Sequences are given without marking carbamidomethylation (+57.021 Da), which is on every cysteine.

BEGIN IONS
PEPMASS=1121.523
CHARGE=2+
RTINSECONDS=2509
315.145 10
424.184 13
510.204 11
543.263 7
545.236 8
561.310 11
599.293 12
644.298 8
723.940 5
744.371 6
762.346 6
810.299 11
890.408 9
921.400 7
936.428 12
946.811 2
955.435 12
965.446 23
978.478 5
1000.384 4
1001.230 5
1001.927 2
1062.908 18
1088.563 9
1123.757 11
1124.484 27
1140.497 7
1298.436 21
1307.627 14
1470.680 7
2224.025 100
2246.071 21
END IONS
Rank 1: QWTEVQYPQETQYDLTGR
Probability: 0.90
Elemental formula: C99H144N26O34
Monoisotopic mass: 2241.0338 Da
Explained intensity: 19%
Bond coverage: 6 of 17
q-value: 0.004
Protein: RagB/SusD domain protein (Fjoh_0404, A5FMX2)
Residues: 68-85
Protein's organism: Flavobacterium johnsoniae
Neutral mass: 2241.031 Da
Peptide ends: one end was not made by the enzyme
What each peak is: y5 at 561.31, y11 at 1307.63, y12 at 1470.68, b2 at 315.15, b4 at 545.24, b5 at 644.30, y8-NH3 at 936.43, y16-H2O^2 at 955.44

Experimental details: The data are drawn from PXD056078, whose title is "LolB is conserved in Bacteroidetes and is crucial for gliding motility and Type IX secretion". The analysed material came from Flavobacterium johnsoniae. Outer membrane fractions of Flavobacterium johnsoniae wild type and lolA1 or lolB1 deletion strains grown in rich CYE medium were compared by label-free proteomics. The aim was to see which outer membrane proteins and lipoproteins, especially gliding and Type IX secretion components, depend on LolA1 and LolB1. Proteolytic enzyme: trypsin. The instrument was timsTOF Pro.